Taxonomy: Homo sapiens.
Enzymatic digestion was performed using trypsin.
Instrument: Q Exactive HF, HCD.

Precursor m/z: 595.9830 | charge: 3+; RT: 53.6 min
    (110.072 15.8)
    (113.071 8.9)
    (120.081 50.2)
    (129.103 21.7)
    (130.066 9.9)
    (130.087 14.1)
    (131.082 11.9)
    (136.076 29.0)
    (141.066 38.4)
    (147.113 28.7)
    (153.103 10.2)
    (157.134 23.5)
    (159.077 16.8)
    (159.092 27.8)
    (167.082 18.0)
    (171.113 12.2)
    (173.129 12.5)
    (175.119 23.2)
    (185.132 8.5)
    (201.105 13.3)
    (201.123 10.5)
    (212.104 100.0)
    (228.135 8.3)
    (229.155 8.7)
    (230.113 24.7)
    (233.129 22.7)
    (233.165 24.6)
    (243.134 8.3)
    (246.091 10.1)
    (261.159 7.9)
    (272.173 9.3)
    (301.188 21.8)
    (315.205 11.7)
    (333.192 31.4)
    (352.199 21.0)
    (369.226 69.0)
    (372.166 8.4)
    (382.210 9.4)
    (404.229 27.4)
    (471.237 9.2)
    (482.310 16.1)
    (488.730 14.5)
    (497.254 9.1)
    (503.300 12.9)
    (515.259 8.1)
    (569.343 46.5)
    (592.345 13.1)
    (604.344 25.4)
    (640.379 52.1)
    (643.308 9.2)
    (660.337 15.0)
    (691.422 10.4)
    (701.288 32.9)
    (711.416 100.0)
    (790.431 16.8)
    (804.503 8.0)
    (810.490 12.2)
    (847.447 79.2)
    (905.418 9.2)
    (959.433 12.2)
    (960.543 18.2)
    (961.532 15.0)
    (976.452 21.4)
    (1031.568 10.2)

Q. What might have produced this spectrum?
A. FLNEGVMNAVAASLPPR
Assignment confidence: high, 99%
Not ruled out: none found

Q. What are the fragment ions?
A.
| m/z | ion |
|---|---|
| 212.104 | internal AAS-H2O |
| 711.416 | y7 |
| 369.226 | y3 |
| 640.379 | y6 |
| 120.081 | imm(F) |
| 569.343 | y5 |
| 230.113 | internal AAS |
| 233.165 | a2 |
| 175.119 | y1 |
| 976.452 | b9 |
| 352.199 | y3-NH3 |
| 482.310 | y4 |
| 660.337 | b6 |
| 810.490 | y8 |
| 959.433 | b9-NH3 |
| 272.173 | y2 |
| 643.308 | b6-NH3 |
| 905.418 | b8 |
| 261.159 | b2 |